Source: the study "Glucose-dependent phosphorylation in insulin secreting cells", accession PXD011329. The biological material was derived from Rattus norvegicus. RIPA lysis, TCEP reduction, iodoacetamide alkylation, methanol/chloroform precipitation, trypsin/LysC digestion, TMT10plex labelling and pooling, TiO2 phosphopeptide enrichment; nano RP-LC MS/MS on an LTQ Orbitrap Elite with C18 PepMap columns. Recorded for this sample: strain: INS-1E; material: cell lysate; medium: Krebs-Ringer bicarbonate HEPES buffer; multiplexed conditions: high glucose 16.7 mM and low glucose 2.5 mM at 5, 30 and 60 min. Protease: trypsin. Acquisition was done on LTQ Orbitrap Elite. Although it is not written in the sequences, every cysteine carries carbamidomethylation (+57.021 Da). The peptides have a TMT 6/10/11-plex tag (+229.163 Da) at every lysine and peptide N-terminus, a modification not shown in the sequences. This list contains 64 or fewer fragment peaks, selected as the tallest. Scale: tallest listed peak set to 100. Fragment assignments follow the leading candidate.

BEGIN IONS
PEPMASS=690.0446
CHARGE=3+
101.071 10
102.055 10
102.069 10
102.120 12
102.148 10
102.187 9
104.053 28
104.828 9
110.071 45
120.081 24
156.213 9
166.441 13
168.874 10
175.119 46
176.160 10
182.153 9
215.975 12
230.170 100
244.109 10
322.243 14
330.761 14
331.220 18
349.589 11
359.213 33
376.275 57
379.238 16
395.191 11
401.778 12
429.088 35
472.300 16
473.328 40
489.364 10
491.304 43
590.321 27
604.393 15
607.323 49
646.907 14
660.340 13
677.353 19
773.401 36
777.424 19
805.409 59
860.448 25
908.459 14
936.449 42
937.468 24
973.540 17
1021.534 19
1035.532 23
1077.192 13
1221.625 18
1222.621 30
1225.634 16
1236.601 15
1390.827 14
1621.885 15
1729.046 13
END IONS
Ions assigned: 376.28 y1, 491.30 y2, 604.39 y3, 590.32 b4, 677.35 b5, 805.41 b6, 936.45 b7, 1035.53 b8, 908.46 a7, 101.07 Q immonium, 104.05 M immonium, 230.17 whole tag
Peptide candidates:
1. GMTASQMVQTLSLDK (99%)
Molecular formula: C82[13C]8H156N20[15N]2O28S2
Intensity explained: 35%
Bonds covered: 8 of 14
Measured neutral mass: 2067.112 Da
Residues whose order the peaks leave open: G1-A4, Q9-S12